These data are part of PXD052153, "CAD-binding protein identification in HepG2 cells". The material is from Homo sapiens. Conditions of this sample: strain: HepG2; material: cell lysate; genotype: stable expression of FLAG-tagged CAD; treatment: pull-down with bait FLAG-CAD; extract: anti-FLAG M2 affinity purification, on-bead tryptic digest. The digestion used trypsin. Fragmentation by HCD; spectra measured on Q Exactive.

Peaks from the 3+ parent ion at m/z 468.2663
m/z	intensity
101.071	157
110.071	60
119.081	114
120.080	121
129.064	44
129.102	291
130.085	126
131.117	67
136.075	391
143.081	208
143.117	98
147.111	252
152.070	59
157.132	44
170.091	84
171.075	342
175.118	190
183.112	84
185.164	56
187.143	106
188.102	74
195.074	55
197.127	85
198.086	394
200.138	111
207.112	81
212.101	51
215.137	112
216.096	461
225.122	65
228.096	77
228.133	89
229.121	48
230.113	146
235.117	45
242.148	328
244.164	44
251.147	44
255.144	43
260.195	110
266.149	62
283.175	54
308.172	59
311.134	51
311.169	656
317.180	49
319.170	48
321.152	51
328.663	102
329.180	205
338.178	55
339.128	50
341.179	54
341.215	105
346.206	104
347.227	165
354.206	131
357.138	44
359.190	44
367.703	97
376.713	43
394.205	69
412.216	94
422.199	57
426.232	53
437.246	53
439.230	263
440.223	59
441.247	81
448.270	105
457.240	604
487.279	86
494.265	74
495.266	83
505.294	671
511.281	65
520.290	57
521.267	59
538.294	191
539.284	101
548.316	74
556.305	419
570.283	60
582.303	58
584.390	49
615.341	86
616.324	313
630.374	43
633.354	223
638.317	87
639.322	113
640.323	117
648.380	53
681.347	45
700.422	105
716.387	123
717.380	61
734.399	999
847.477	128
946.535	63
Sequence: [Carbamidomethyl]-GTIQVITQGTSLK (prob. 0.70)
Precursor neutral mass: 1401.777 Da
Fragment matches: 101.071 Q immonium, 129.102 y1-H2O, 130.085 y1-NH3, 147.111 y1, 187.143 TI-CO internal, 188.102 a2, 197.127 TI-H2O internal, 198.086 b2-H2O, 200.138 QV-CO internal, 212.101 TQ-H2O internal, 215.137 TI internal, 216.096 b2, 228.133 QV internal, 230.113 TQ internal, 242.148 IQ internal, 260.195 y2, 308.172 y6-H2O(2+), 311.169 b3-H2O, 317.180 y6(2+), 329.180 b3, 341.215 IQV internal, 347.227 y3, 359.190 y7-NH3(2+), 367.703 y7(2+), 439.230 b4-H2O, 448.270 y4, 457.240 b4, 487.279 y5-H2O, 505.294 y5, 538.294 b5-H2O, 539.284 b5-NH3, 556.305 b5, 615.341 y6-H2O, 616.324 y6-NH3, 633.354 y6, 716.387 y7-H2O, 717.380 y7-NH3, 734.399 y7, 847.477 y8